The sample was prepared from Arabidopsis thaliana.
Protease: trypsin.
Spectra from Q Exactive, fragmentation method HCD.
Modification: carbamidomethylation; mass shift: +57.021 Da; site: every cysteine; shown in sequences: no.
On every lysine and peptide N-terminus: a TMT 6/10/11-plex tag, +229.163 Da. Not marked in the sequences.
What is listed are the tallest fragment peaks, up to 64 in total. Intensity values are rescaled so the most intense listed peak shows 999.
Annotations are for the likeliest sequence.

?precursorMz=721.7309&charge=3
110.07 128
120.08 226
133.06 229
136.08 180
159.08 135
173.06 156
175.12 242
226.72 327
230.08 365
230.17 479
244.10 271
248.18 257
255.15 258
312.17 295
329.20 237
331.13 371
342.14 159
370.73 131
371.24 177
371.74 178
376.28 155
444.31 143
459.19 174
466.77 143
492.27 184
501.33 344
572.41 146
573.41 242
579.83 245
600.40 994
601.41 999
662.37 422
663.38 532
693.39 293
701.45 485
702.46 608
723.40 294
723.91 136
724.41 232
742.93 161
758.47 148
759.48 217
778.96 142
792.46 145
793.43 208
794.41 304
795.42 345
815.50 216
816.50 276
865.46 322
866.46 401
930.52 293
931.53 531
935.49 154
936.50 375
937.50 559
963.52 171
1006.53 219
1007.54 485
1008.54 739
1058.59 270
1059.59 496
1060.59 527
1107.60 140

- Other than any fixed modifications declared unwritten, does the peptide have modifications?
  Nope.

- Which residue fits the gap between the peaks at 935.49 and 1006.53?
  The difference is 71.04, which corresponds to alanine (A), residue mass 71.04.

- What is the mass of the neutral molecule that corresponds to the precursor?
  It is 2162.171 Da, since (m/z − 1.00728) × 3 gives that value.

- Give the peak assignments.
  175.12 y1+, 329.20 y3+, 492.27 y4+, 662.37 y6+, 935.49 y9+, 1006.53 y10+, 444.31 b2+, 501.33 b3+, 600.40 b4+, 701.45 b5+, 758.47 b6+, 815.50 b7+, 930.52 b8+, 1058.59 b9+, 255.15 y2-NH3+, 312.17 y3-NH3+, 572.41 a4+, 230.08 internal-GGD, 331.13 internal-TGGD, 136.08 Y immonium, 230.17 intact tag

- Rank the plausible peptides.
  LTGVTGGDQVAAAMGIYGPR (prob. 99%)